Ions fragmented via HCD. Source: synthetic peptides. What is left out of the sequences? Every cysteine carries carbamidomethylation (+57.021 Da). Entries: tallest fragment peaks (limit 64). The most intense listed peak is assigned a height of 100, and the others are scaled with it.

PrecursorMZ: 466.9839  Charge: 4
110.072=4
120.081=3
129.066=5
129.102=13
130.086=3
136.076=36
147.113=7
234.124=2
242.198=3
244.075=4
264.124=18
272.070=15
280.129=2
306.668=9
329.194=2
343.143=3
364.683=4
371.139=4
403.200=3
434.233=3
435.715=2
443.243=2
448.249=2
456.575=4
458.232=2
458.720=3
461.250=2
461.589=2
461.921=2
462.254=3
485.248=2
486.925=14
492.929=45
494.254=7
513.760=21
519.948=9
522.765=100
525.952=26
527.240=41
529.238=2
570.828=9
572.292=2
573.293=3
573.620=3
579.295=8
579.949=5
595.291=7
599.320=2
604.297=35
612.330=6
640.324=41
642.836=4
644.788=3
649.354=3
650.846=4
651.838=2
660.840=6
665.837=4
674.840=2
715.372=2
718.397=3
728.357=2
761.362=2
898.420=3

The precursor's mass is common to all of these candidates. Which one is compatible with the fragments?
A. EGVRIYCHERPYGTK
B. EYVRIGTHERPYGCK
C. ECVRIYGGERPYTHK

It is C, ECVRIYGGERPYTHK.

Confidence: confident
Labelled peaks: Imm-H 110.072, y1-H2O 129.102, y1-NH3 130.086, Imm-Y 136.076, y1 147.113, b4-H2O++ 264.124, b2-H2O 272.070, b3-H2O 371.139, y10+++ 403.200, y8-H2O++ 485.248, y12+++ 492.929, y8++ 494.254, y9-H2O++ 513.760, y9++ 522.765, y13+++ 525.952, b4-H2O 527.240, y14+++ 579.295, y10-H2O++ 595.291, y10++ 604.297, b5-H2O 640.324, y11-H2O++ 651.838, y11++ 660.840